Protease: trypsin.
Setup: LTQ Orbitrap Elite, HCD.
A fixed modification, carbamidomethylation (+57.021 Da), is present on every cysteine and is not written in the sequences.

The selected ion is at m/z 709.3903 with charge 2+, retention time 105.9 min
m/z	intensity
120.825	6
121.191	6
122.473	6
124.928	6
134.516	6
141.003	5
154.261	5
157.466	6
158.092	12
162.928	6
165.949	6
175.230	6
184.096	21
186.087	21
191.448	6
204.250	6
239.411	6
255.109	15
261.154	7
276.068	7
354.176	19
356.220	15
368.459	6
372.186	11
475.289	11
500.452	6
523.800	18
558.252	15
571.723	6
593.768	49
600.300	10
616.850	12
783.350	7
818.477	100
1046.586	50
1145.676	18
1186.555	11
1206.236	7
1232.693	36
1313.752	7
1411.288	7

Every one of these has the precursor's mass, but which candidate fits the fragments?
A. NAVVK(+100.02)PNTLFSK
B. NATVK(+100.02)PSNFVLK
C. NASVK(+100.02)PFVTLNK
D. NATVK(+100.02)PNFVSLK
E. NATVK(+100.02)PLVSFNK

C fits best. b and y ions that find a matching peak: 3 for A, 3 for B, 10 for C, 3 for D and 4 for E.

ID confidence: 0.99
Labelled peaks:
ion	m/z
y7+	818.477
y8+	1046.586
y10+	1232.693
b2+	186.087
b4-H2O+	354.176
y8++	523.800
b3-H2O+	255.109
a2+	158.092
y10++	616.850
y4+	475.289
b4+	372.186
b5+	600.300
y2+	261.154